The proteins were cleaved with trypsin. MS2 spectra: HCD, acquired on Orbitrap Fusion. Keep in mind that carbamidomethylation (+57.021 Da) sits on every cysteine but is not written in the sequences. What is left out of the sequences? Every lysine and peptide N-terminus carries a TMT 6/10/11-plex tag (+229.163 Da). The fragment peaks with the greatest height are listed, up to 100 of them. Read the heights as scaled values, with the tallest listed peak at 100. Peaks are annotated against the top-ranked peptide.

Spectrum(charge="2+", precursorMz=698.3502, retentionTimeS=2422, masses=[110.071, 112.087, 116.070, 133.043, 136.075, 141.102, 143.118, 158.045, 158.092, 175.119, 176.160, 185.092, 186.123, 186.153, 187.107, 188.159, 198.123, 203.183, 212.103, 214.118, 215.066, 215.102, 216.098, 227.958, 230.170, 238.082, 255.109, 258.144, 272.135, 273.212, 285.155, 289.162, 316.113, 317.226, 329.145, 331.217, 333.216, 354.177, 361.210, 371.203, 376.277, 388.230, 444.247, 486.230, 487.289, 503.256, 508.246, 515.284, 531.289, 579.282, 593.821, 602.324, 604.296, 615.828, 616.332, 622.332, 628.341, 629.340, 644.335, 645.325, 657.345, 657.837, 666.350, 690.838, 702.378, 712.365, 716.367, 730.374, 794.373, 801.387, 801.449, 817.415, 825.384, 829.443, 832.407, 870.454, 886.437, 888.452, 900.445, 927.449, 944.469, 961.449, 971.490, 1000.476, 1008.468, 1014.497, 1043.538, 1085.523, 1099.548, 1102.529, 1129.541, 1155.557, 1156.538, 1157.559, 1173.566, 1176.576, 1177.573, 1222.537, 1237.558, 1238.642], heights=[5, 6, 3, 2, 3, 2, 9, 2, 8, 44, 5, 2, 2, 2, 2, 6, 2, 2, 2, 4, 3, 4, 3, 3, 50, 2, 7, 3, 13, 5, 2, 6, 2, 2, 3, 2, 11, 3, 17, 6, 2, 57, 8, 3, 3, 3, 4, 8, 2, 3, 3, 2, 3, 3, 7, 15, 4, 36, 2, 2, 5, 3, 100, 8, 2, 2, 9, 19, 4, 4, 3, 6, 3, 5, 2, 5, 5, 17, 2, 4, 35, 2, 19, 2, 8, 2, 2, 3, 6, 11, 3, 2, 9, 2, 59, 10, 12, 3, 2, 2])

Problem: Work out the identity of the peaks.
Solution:
ion	m/z
Imm-R-17	112.087
y1-17	158.092
y1	175.119
intact tag	230.170
y2-17	272.135
y2	289.162
int NVD	329.145
a1	333.216
b1	361.210
y3-17	371.203
y3	388.230
b2-64	444.247
y4-17	486.230
y4	503.256
b2	508.246
b3-64	515.284
b3	579.282
y5	602.324
b4-64	616.332
precursor-64^2+	666.350
y6	716.367
b5-64	730.374
b5	794.373
y7	817.415
b6-64	829.443
y8	888.452
b7-64	944.469
y9-64	971.490
b7	1008.468
b8-64	1043.538

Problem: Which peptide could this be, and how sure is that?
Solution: MM(+15.99)ATNVDVNR
Estimated probability: 0.98